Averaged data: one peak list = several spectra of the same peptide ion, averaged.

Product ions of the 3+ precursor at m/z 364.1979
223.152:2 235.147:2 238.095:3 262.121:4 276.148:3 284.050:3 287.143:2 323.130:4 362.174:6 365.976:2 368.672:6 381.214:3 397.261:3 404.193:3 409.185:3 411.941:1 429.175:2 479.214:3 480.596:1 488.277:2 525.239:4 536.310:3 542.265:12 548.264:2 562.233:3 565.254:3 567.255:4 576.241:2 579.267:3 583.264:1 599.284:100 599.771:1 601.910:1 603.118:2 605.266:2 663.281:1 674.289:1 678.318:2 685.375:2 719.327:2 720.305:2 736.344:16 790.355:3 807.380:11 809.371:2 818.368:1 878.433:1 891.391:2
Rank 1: IVAAHGYFGR (very strong)
Mods: none; Theoretical neutral mass: 1089.5720 Da; Backbone bonds with an ion: 4 of 9; Taxon: Zea mays
Interpreted peaks:
223.152 2 ?
235.147 2 ?
238.095 3 ?
262.121 4 ?
276.148 3 ?
284.050 3 ?
287.143 2 ?
323.130 4 ?
362.174 6 y3-NH3
365.976 2 ?
368.672 6 y6^2+
381.214 3 ?
397.261 3 ?
404.193 3 y7^2+
409.185 3 ?
411.941 1 ?
429.175 2 ?
479.214 3 ?
480.596 1 ?
488.277 2 ?
525.239 4 y4-NH3
536.310 3 ?
542.265 12 y4
548.264 2 ?
562.233 3 ?
565.254 3 ?
567.255 4 ?
576.241 2 ?
579.267 3 ?
583.264 1 ?
599.284 100 y5
599.771 1 ?
601.910 1 ?
603.118 2 ?
605.266 2 ?
663.281 1 ?
674.289 1 ?
678.318 2 ?
685.375 2 ?
719.327 2 ?
720.305 2 ?
736.344 16 y6
790.355 3 y7-NH3
807.380 11 y7
809.371 2 ?
818.368 1 ?
878.433 1 ?
891.391 2 ?

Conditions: The sample was prepared from Zea mays. Dissociation method: CID.